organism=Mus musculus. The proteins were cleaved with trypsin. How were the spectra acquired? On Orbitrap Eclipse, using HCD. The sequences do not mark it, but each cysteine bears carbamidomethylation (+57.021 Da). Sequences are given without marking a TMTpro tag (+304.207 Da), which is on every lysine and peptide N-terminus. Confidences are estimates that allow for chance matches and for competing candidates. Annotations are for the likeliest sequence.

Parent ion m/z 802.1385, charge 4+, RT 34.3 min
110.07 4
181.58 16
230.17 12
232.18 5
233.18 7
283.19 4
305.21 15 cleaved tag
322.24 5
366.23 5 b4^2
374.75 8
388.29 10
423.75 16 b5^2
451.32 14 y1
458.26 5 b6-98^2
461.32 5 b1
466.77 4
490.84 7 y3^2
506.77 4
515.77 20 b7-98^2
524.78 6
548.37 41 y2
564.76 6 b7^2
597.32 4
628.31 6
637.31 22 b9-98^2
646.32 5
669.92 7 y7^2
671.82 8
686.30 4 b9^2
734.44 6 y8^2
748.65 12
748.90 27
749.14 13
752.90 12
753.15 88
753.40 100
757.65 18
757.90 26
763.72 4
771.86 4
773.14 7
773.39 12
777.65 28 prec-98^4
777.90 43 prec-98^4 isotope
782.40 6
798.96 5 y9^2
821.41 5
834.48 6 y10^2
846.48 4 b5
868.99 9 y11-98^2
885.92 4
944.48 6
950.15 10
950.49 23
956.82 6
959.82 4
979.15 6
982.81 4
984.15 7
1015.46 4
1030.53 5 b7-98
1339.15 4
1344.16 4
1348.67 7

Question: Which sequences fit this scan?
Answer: RGGRDS[Phospho]DQDS[Phospho]AEEGTAEKPK
Posterior probability: 99%

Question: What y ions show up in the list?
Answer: y1, y2, y3, y7, y8, y9 and y10.

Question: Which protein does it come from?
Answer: F-box/LRR-repeat protein 3 (Fbxl3, Q8C4V4), residues 3 to 22.

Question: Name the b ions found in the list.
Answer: b1, b4, b5, b7 and b9.

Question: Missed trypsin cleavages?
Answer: 2 (after R1 and R4).